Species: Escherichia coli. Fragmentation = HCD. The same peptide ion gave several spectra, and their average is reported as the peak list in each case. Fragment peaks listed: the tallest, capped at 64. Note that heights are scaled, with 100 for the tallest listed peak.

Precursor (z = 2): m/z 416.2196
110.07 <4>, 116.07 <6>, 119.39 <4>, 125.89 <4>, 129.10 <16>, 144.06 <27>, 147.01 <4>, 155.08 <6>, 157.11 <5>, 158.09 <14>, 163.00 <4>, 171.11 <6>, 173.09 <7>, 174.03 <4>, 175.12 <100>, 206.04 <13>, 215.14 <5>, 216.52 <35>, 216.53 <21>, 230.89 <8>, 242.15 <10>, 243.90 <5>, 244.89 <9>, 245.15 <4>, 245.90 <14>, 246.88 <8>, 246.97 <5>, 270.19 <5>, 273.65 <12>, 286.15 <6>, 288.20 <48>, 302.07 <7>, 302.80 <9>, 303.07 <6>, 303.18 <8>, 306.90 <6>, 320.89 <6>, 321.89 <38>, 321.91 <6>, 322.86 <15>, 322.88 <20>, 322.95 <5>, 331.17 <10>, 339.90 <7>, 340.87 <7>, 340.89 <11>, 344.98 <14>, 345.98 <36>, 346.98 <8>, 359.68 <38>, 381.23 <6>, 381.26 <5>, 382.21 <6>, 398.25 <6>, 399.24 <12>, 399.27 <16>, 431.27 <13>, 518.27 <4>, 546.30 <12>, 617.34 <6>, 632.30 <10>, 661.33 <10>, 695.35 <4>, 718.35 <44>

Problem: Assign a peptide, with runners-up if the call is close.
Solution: LGDDKQR
Reliability: very high, 99%
Could also be: none found

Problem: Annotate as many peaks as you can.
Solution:
175.12  y(1)
303.18  y(2)
431.27  y(3)
546.30  y(4)
273.65  y(4)(2+)
661.33  y(5)
331.17  y(5)(2+)
718.35  y(6)
359.68  y(6)(2+)
171.11  b(2)
157.11  y(1)-18
158.09  y(1)-17
286.15  y(2)-17